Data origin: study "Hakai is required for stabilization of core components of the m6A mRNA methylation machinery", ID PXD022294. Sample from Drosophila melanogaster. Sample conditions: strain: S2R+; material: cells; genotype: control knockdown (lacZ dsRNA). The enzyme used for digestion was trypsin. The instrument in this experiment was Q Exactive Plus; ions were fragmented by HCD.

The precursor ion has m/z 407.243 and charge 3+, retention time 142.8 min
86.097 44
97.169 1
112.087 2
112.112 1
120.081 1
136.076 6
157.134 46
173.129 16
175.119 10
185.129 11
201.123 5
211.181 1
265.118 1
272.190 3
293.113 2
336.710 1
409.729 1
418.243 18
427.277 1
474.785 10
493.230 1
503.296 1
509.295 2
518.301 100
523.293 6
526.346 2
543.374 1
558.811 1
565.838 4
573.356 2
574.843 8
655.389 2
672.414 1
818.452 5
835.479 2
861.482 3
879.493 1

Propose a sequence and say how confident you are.
ALSIYEVLRR
Chance of being right: 0.99

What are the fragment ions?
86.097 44 imm. L/I
97.169 1 ?
112.087 2 imm. R-NH3
112.112 1 ?
120.081 1 ?
136.076 6 imm. Y
157.134 46 a2
173.129 16 internal LS-CO
175.119 10 y1
185.129 11 b2
201.123 5 internal LS
211.181 1 ?
265.118 1 internal YE-CO
272.190 3 y4^2
293.113 2 internal YE
336.710 1 y5^2
409.729 1 y6-NH3^2
418.243 18 y6^2
427.277 1 y3-NH3
474.785 10 y7^2
493.230 1 internal SIYE
503.296 1 ?
509.295 2 y8-H2O^2
518.301 100 y8^2
523.293 6 ?
526.346 2 y4-NH3
543.374 1 y4
558.811 1 ?
565.838 4 y9-H2O^2
573.356 2 ?
574.843 8 y9^2
655.389 2 y5-NH3
672.414 1 y5
818.452 5 y6-NH3
835.479 2 y6
861.482 3 ?
879.493 1 ?

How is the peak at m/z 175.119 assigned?
You are looking at y1 at m/z 175.119, which corresponds to the last residue (R), charge 1+.

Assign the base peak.
That's y8^2 at m/z 518.301, in other words the last 8 residues (SIYEVLRR), charge 2+.